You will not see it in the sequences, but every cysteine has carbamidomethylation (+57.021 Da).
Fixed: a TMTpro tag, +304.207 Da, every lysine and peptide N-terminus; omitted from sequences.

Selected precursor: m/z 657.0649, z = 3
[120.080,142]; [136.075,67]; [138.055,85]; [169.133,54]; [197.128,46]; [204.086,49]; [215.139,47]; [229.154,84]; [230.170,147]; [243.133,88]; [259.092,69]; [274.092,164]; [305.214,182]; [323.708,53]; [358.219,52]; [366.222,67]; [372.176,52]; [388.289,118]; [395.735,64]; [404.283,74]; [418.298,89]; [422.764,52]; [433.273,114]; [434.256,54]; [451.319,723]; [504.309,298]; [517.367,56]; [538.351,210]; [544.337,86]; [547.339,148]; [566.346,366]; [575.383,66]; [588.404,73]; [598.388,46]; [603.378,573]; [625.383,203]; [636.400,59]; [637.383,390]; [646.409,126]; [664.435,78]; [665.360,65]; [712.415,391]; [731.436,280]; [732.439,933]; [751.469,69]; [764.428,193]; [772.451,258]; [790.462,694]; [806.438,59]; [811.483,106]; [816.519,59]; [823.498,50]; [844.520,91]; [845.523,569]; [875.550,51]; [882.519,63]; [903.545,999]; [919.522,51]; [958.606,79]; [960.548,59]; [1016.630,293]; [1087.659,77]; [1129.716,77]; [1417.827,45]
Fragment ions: tag ion 305.214; b1 434.256; y1 451.319; y2 538.351; b2 547.339; y3 625.383; b3 646.409; y4 712.415; b5-H2O 772.451; b5 790.462; y5 811.483; a6 875.550; y6 882.519; b6 903.545; b7 1016.630; b8 1087.659
Hits:
* EIVSGLLAAVSSSK - 0.99
Molecular formula: C75[13C]14H155N17[15N]4O27 | Error: -1.2 ppm | Share of listed intensity explained: 41% | Cleavages seen: 12 of 13 | Source protein: Protein ITPRID2 (Itprid2, Q922B9) | Residues: 1230-1243 | Organism: Mus musculus | Observed mass: 1968.173 Da
Probably co-isolated: QAVQILEELADK/3 at m/z 655.72, with b2 504.309; y2 566.346; b3 603.378; y3 637.383; b4 731.436; b5 844.520

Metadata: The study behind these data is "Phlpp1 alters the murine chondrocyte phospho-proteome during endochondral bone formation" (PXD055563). Sample source (organism): Mus musculus. Sample conditions: material: chondrocytes; extract: total protein (unenriched); fraction: 04. The proteins had been digested by trypsin. The instrument used was Orbitrap Fusion Lumos.